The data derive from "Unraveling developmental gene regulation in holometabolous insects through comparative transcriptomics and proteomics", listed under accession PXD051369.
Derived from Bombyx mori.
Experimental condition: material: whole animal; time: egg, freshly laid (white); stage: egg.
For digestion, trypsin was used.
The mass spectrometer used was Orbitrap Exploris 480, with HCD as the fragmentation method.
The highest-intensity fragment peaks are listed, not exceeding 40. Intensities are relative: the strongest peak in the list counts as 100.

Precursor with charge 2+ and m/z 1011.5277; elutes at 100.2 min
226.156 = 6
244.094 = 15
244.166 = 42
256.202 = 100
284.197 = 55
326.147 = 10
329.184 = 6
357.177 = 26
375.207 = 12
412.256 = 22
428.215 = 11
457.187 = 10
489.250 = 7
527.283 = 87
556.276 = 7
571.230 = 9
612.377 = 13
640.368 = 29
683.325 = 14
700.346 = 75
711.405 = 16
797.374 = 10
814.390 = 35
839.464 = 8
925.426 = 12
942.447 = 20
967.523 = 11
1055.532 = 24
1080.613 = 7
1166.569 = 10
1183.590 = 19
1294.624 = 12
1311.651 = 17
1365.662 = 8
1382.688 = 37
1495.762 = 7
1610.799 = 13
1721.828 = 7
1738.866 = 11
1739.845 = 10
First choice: [Carbamidomethyl]-ILQDIAQQLQNPNNMPK - likely, 70%
Peak assignments:
226.156 = 6 y2-H2O+
244.094 = 15 int(QD)
244.166 = 42 y2+
256.202 = 100 a2+
284.197 = 55 b2+
326.147 = 10 int(NPN)
329.184 = 6 ?
357.177 = 26 int(LQD)
375.207 = 12 y3+
412.256 = 22 b3+
428.215 = 11 int(QDIA)
457.187 = 10 int(PNNM)
489.250 = 7 y4+
527.283 = 87 b4+
556.276 = 7 ?
571.230 = 9 ?
612.377 = 13 a5+
640.368 = 29 b5+
683.325 = 14 y6-NH3+
700.346 = 75 y6+
711.405 = 16 b6+
797.374 = 10 ?
814.390 = 35 y7+
839.464 = 8 b7+
925.426 = 12 y8-NH3+
942.447 = 20 y8+
967.523 = 11 b8+
1055.532 = 24 y9+
1080.613 = 7 b9+
1166.569 = 10 y10-NH3+
1183.590 = 19 y10+
1294.624 = 12 y11-NH3+
1311.651 = 17 y11+
1365.662 = 8 y12-NH3+
1382.688 = 37 y12+
1495.762 = 7 y13+
1610.799 = 13 y14+
1721.828 = 7 y15-NH3+
1738.866 = 11 y15+
1739.845 = 10 ?